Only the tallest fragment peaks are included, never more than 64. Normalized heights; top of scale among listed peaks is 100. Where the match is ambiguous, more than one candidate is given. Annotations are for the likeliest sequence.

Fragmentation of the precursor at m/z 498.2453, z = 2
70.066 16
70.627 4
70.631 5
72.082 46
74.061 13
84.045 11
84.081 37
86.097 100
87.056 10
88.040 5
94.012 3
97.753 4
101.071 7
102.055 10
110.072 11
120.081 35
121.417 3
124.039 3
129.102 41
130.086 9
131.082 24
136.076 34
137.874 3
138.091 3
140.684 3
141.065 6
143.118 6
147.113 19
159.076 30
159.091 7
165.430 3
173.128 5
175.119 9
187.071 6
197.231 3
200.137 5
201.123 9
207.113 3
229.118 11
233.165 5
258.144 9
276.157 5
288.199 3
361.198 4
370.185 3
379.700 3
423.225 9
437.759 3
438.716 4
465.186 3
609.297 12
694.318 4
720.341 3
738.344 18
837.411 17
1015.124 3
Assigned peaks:
147.113 → y(1)
276.157 → y(2)
423.225 → y(3)
609.297 → y(4)
738.344 → y(5)
837.411 → y(6)
159.076 → b(2)
258.144 → b(3)
720.341 → b(6)
129.102 → y(1)-H2O
130.086 → y(1)-NH3
141.065 → b(2)-H2O
131.082 → a(2)
72.082 → imm(V)
84.045 → imm(E-H2O)
84.081 → imm(K-NH3)
102.055 → imm(E)
120.081 → imm(F)
159.091 → imm(W)
Best match: SAVEWFEK (prob. 0.99)
Modifications: none | Calculated monoisotopic mass: 994.4760 Da | Protein match: Pectinesterase (SAMN05444388_1073, A0A1M5QEV7) | Organism: Flavobacterium johnsoniae | Observed mass: 994.476 Da | Order not shown by the fragments: S1-A2

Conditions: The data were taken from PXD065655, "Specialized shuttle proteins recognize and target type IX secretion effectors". Derived from Flavobacterium johnsoniae. The sample: strain: CJ1827 (streptomycin-resistant derivative of ATCC 17061); material: cell lysate; medium: Casitone Yeast Extract (CYE); extract: anti-GFP co-immunoprecipitation after DSSO cross-linking. The protein sample was treated with trypsin for digestion. The data come from Q Exactive Plus. Processing: isotope clusters collapsed and converted to charge 1; other peaks left as measured.